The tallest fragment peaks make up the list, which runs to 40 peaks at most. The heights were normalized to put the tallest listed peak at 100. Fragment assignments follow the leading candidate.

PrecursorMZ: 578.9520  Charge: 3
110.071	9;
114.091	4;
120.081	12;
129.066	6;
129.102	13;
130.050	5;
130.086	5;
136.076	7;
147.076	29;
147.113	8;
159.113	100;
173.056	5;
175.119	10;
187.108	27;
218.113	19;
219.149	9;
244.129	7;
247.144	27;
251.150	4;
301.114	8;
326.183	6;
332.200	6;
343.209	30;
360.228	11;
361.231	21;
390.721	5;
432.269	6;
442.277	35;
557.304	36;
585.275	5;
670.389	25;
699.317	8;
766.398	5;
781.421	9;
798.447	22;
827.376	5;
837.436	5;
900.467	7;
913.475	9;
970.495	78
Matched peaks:
y1 147.113
y6 766.398
y7 837.436
b5 585.275
b6 699.317
b8 827.376
y1-H2O 129.102
y1-NH3 130.086
imm F 120.081
Best hit: RGQQDNAGAATEEFIK
P(correct): 90%
Formula: C72H115N23O27
Precursor error: +0.5 ppm
Share of listed intensity explained: 10%
Bond coverage: 6 of 15
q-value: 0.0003
Protein's organism: Bos taurus
Precursor neutral mass: 1733.834 Da

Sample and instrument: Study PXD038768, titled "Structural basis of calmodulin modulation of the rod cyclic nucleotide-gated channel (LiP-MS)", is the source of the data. The biological source of the sample is Bos taurus. Conditions of this sample: material: rod outer segment membranes. Cleaved with trypsin. Instrument used: Orbitrap Exploris 480. Fragmentation used: HCD.